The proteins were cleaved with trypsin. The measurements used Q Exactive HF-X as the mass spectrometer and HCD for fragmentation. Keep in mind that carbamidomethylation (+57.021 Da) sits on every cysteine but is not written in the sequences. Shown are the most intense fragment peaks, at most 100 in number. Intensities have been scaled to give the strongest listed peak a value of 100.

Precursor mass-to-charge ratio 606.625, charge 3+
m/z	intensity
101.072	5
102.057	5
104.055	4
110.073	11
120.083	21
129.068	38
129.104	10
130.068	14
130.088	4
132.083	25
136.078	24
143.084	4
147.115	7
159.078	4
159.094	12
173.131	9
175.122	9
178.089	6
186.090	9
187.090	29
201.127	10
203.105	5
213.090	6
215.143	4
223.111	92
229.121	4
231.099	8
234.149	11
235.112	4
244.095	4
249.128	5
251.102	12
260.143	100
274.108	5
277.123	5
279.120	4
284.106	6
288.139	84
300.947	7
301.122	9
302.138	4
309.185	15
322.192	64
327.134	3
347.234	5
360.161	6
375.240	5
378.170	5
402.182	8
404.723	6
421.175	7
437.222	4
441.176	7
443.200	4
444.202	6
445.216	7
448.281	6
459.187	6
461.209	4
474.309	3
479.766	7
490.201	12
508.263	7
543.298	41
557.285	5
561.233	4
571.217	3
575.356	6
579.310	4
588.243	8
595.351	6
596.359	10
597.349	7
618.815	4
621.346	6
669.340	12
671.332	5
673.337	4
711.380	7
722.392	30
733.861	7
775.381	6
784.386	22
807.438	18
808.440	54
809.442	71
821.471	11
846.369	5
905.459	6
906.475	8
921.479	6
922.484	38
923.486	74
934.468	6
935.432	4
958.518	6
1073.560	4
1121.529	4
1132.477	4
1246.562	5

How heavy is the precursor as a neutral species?
Mass (neutral) 1816.853 Da, computed as (m/z − 1.00728) × 3.

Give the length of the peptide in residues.
It has 15 residues.

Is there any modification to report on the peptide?
No, none.

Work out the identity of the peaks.
102.057 is Imm-E, 110.073 is Imm-H, 120.083 is Imm-F, 136.078 is Imm-Y, 175.122 is y1+, 223.111 is a2+, 322.192 is y2+, 437.222 is y3+, 479.766 is y8++, 490.201 is b8-H2O++, 508.263 is y4+, 618.815 is y10++, 621.346 is y5+, 669.340 is y11++, 722.392 is y6+, 733.861 is y12++, 775.381 is y13-H2O++, 784.386 is y13++, 821.471 is y7+, 958.518 is y8+, 1073.560 is y9+

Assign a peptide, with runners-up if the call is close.
SYTETYDHVTLADFR
Assignment confidence: 0.99
Also possible: none